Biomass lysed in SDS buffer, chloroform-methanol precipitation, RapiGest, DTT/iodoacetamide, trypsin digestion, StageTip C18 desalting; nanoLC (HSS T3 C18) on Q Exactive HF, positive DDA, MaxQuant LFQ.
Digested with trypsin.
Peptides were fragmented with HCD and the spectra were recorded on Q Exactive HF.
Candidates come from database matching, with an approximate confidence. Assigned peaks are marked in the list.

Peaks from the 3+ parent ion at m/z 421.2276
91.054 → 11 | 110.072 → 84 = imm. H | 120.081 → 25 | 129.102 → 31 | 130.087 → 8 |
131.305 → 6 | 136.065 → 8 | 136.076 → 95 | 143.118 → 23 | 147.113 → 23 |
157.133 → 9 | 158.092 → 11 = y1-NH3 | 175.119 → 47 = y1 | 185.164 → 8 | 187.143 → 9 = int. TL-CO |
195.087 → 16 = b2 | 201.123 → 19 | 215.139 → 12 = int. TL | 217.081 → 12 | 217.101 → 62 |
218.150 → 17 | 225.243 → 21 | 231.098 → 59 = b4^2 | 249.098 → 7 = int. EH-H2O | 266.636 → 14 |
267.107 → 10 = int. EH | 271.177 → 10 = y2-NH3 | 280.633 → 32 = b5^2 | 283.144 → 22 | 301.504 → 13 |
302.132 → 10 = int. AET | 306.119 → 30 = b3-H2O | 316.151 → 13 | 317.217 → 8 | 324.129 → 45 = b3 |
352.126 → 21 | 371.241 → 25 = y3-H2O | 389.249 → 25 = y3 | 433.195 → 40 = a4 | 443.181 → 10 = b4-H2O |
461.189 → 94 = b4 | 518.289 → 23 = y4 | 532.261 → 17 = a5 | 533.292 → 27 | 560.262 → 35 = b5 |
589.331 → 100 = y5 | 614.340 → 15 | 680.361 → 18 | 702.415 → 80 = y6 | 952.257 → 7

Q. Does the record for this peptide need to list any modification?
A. No reportable modification.

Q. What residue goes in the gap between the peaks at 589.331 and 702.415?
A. Between the peaks lies a gap of 113.084, matching leucine or isoleucine (L/I), for which the residue mass is 113.084.

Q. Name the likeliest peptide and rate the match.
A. HGEHVLAETLR
Estimated confidence: 99%

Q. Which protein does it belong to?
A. SDR family oxidoreductase (OGH68_20920, A0ABY6ICU7), residues 157 to 167.